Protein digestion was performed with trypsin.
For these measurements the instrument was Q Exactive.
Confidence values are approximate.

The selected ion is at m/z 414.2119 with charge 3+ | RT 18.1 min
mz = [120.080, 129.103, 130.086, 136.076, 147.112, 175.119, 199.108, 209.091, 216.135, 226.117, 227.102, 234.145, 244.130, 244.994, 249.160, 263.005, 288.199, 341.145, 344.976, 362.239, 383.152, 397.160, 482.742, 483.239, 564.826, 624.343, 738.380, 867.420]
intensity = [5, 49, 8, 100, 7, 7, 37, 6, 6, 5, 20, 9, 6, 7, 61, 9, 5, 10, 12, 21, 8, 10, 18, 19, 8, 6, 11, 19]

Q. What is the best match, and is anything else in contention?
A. IYPENFDKSK
Conf.: very strong, 99%

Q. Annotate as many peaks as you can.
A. 120.08 (imm. F) | 129.10 (y1-H2O) | 130.09 (y1-NH3) | 136.08 (imm. Y) | 147.11 (y1) | 199.11 (internal PE-CO) | 209.09 (internal PE-H2O) | 216.14 (y2-H2O) | 227.10 (internal PE) | 234.15 (y2) | 244.13 (internal DK) | 249.16 (a2) | 341.15 (internal PEN) | 362.24 (y3) | 482.74 (y8++) | 483.24 (y8++ isotope) | 624.34 (y5) | 738.38 (y6) | 867.42 (y7)

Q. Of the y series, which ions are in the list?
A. y1, y2, y3, y5, y6, y7 and y8.

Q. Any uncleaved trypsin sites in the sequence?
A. 1, namely after K8.